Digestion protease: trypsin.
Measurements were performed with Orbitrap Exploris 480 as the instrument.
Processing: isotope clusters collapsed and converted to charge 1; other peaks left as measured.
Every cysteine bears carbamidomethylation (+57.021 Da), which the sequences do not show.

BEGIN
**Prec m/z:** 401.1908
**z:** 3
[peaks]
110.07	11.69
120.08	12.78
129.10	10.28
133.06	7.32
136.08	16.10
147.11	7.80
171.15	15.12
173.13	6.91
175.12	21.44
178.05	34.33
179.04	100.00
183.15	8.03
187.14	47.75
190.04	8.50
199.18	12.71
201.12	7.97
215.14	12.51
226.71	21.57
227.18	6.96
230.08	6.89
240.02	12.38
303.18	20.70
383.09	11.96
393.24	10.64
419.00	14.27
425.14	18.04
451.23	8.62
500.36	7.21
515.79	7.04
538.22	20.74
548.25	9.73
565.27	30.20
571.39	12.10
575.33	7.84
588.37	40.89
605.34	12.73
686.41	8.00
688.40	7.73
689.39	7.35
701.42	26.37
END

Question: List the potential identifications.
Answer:
1. GHDDIVNFER, 99%

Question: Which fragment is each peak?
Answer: 175.12 = y1 | 451.23 = y3 | 565.27 = y4 | 425.14 = b4 | 538.22 = b5 | 548.25 = y4-NH3 | 110.07 = Imm-H | 120.08 = Imm-F

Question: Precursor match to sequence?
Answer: Theory gives m/z 401.1914; the error is then -1.5 ppm.

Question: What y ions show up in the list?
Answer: y1, y3 and y4.

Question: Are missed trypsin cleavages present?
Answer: The peptide contains none.